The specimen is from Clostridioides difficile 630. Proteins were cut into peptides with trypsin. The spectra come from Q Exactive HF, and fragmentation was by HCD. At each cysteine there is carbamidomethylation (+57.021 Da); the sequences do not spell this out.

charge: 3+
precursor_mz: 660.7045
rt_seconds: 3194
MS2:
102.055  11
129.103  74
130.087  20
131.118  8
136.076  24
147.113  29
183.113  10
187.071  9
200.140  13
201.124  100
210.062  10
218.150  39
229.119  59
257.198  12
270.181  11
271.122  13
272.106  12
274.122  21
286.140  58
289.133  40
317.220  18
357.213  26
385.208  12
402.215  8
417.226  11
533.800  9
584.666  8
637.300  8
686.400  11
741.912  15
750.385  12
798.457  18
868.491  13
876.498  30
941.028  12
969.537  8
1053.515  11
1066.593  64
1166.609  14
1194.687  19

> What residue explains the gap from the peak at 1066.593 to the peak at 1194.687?
The spacing of 128.094 matches lysine (K), whose residue mass is 128.095.

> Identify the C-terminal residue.
Lysine (K)

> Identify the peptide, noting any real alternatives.
VEGVICKKPTGAFYIVAK
Confidence in the match: almost certain, 99%
Alternatives: none in contention

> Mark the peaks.
102.055 → Imm-E
129.103 → y1-H2O
130.087 → y1-NH3
136.076 → Imm-Y
147.113 → y1
187.071 → internal-EG
200.140 → y2-H2O
201.124 → a2
218.150 → y2
229.119 → b2
257.198 → internal-KK
270.181 → internal-GVI
274.122 → internal-IC
286.140 → b3
289.133 → internal-CK
317.220 → y3
357.213 → a4
385.208 → b4
402.215 → internal-ICK
417.226 → internal-CKK
533.800 → y10²⁺
584.666 → y16³⁺
637.300 → internal-PTGAFY
741.912 → y13²⁺
798.457 → y14²⁺
868.491 → y8
876.498 → y16²⁺
941.028 → y17²⁺
969.537 → y9
1066.593 → y10
1194.687 → y11